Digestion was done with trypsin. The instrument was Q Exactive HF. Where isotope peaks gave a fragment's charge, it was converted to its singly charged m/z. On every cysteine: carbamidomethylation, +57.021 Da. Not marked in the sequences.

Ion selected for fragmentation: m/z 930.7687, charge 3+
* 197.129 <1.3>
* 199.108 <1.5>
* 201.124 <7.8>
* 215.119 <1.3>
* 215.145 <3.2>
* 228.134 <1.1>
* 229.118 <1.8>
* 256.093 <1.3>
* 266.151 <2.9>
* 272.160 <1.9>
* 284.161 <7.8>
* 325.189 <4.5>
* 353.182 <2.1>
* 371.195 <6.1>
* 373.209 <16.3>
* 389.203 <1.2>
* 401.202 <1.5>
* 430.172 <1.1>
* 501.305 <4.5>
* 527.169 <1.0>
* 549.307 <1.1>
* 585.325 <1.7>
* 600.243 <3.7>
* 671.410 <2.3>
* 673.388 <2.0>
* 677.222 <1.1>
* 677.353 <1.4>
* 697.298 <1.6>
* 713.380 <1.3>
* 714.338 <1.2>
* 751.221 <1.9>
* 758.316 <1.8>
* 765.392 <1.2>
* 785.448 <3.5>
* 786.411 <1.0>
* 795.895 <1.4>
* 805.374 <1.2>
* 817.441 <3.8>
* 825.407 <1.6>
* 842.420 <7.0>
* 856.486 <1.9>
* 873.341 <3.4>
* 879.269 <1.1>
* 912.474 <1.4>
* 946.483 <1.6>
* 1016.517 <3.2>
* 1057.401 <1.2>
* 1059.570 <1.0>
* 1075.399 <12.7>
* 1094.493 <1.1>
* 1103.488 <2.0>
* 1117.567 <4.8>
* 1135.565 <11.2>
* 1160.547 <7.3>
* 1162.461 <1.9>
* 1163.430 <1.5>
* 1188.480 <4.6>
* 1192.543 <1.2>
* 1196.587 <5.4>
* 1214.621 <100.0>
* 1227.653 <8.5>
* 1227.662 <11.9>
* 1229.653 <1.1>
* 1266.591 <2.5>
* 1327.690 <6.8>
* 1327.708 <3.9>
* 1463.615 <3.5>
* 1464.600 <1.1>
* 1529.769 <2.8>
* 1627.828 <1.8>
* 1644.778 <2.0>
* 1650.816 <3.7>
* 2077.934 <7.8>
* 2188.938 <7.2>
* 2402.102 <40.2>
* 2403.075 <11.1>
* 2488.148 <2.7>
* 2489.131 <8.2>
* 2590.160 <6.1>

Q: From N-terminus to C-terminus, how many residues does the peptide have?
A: A total of 26 residues.

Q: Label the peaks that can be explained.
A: {"197.129": "internal-PV", "199.108": "internal-PT", "201.124": "b2", "228.134": "internal-VQ", "229.118": "internal-DI", "284.161": "b3-H2O", "325.189": "internal-PVQ", "371.195": "b4-H2O", "373.209": "y3", "389.203": "b4", "501.305": "y4", "585.325": "b6", "600.243": "internal-PVQCD", "671.410": "y6", "713.380": "b7", "765.392": "y14^2", "785.448": "y7", "856.486": "y8", "1016.517": "y9", "1094.493": "y20-H2O^2", "1103.488": "y20^2", "1117.567": "y10", "1192.543": "y22-H2O^2", "1214.621": "y11", "1327.708": "y12", "1463.615": "b14", "1529.769": "y14", "1644.778": "y15", "2077.934": "y19", "2188.938": "y20-NH3", "2402.102": "y22", "2489.131": "y23", "2590.160": "y24"}

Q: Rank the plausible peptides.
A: VTTSPVQCDSADSDIPTCANGLKPEK
Estimated confidence: 0.99

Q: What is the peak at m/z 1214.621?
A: The ion y11 gives the peak at m/z 1214.621; it corresponds to the last 11 residues (PTCANGLKPEK), charge 1+.